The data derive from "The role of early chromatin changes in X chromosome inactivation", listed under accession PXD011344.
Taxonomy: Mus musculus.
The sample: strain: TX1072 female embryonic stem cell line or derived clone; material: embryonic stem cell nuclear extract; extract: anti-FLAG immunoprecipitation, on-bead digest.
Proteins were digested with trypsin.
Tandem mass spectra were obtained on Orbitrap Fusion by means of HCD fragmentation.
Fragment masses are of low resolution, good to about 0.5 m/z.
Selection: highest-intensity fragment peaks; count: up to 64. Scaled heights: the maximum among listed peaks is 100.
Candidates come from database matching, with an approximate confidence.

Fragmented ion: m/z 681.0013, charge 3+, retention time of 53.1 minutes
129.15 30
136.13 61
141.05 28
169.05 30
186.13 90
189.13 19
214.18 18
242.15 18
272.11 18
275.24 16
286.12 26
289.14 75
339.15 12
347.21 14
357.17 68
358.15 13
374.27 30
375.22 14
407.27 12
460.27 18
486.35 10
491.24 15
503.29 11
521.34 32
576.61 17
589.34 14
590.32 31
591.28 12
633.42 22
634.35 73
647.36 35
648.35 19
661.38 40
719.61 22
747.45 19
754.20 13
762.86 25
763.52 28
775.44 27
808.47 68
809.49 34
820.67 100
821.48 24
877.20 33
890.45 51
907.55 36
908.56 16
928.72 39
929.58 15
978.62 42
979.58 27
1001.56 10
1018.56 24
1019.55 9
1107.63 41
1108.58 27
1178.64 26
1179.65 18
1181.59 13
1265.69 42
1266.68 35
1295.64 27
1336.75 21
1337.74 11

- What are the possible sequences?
  - ANCIDSTASAEAVFASEVKK, probability 99%

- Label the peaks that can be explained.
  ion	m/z
y1-H2O	129.15
b2-NH3	169.05
b2	186.13
b3-NH3	272.11
y2	275.24
b3	289.14
y3	374.27
y4-NH3	486.35
y4	503.29
y5	590.32
y5 M+1	591.28
y12++	633.42
y6	661.38
y14++	719.61
y15++	762.86
y7	808.47
y7 M+1	809.49
y16++	820.67
y17++	877.20
y8	907.55
y8 M+1	908.56
y18++	928.72
y9	978.62
y9 M+1	979.58
y10	1107.63
y10 M+1	1108.58
y11	1178.64
y11 M+1	1179.65
y12	1265.69
y12 M+1	1266.68
y13	1336.75
y13 M+1	1337.74

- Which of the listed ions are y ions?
  y2, y3, y4, y5, y6, y7, y8, y9, y10, y11, y12, y13, y14, y15, y16, y17 and y18.

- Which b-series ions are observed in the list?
  b2 and b3.

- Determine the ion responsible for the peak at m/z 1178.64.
  The identity of the m/z 1178.64 peak is y11: the last 11 residues (AEAVFASEVKK), charge 1+.

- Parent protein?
  rRNA 2'-O-methyltransferase fibrillarin (Fbl, P35550), residues 272 to 291.